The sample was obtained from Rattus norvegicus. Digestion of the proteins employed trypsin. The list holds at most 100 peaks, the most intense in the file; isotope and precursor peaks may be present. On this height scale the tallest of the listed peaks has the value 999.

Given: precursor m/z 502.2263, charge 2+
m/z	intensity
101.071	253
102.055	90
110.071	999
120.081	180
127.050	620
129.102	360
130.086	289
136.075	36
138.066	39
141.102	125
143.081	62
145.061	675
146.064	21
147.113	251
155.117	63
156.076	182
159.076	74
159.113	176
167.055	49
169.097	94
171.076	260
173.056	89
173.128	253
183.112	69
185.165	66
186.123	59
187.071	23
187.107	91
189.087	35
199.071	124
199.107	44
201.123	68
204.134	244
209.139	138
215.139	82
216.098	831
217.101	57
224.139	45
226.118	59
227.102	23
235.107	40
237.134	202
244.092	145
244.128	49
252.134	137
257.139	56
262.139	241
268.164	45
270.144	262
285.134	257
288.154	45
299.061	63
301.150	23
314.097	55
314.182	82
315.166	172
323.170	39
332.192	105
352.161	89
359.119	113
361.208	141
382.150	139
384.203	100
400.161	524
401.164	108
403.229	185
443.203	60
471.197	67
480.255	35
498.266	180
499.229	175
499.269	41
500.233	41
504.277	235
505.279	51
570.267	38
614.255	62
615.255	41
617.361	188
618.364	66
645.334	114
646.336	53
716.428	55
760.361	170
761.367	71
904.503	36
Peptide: (+57.02)-DADFHVDK
Confidence in the match: 0.80
Other candidates: D(+57.02)ADFHVDK 0.10
Positional isomers that this scan does not fully resolve.
Measured neutral mass: 1002.438 Da
Peaks accounted for for the leading candidate:
147.113,y1
262.139,y2
361.208,y3
498.266,y4
645.334,y5
323.170,y5++
760.361,y6
173.056,b1
244.092,b2
359.119,b3
129.102,y1-H2O
130.086,y1-NH3
244.128,y2-H2O
480.255,y4-H2O
145.061,a1
216.098,a2
352.161,HVD internal
384.203,FHV internal
400.161,DFH internal
471.197,ADFH internal
499.229,DFHV internal
110.071,Imm-H
120.081,Imm-F
146.064,a1 M+1
217.101,a2 M+1
401.164,DFH internal M+1
499.269,y4 M+1
500.233,DFHV internal M+1
646.336,y5 M+1
761.367,y6 M+1